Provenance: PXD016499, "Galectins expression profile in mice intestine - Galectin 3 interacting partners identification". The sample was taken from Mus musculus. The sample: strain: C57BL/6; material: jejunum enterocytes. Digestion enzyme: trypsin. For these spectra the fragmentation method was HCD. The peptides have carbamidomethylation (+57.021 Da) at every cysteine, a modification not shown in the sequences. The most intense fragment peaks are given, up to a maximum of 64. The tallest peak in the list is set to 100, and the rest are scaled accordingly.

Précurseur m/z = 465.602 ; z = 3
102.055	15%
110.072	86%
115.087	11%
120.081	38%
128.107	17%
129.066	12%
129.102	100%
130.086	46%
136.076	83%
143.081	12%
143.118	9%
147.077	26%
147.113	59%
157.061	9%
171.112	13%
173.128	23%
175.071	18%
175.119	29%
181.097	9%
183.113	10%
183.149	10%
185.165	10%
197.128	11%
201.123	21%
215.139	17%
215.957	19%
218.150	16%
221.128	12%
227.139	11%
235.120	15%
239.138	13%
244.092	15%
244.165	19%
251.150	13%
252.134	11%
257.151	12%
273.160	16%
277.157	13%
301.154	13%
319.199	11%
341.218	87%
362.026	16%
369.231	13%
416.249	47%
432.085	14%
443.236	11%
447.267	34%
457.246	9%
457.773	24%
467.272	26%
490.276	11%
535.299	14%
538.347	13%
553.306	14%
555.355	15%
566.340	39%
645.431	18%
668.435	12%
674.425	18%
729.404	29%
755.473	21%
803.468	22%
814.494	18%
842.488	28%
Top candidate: [Delta:H(2)C(2)]-IRGNVYIHPTAK
Certainty: 65%
Lower-ranked matches: something else, probability 35%
Neutral mass: 1393.784 Da
Assignments: {"y1+ +K": 147.113, "y2+ +A": 218.150, "y3+ +T": 319.199, "y4+ +P": 416.249, "y5+ +H": 553.306, "y5++": 277.157, "b4+": 467.272, "b5+ +V": 566.340, "b6+ +Y": 729.404, "b7+ +I": 842.488, "b8++ +H": 490.276, "y1-H2O+": 129.102, "y1-NH3+": 130.086, "y2-NH3+": 201.123, "y5-H2O+": 535.299, "a5+": 538.347, "a7+": 814.494, "imm. H": 110.072, "imm. Y": 136.076}